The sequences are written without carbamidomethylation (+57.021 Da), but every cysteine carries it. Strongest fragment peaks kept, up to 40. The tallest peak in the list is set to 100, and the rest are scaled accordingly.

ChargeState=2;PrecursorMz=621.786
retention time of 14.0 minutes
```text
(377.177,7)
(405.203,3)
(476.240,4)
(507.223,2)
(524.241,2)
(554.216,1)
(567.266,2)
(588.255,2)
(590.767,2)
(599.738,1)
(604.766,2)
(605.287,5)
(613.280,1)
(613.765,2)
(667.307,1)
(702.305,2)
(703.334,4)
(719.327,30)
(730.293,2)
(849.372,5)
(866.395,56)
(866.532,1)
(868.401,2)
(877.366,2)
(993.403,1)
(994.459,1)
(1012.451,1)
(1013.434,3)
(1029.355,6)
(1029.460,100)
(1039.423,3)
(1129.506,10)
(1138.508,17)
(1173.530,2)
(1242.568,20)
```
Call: NVYFNEASGNK
Estimated confidence: 0.99
Also possible: nothing close
Mods: none
Elemental formula: C54H79N15O19
Calculated mass: 1241.5677 Da
Cleavages seen: 6 of 10
Peaks accounted for:
377.177 → b_3
405.203 → y_4
476.240 → y_5
507.223 → b_4-NH3
524.241 → b_4
554.216 → internal YFNE
588.255 → y_6-NH3
605.287 → y_6
613.280 → p-NH3(2+)
702.305 → y_7-NH3
719.327 → y_7
849.372 → y_8-NH3
866.395 → y_8
1012.451 → y_9-NH3
1029.460 → y_9
1242.568 → p

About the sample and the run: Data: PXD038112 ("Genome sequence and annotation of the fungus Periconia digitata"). Organism(s): Periconia digitata. Sample conditions: strain: Y3 (CNCM I-4278); material: mycelium. The proteins underwent trypsin digestion. Note that the instrument was timsTOF Pro.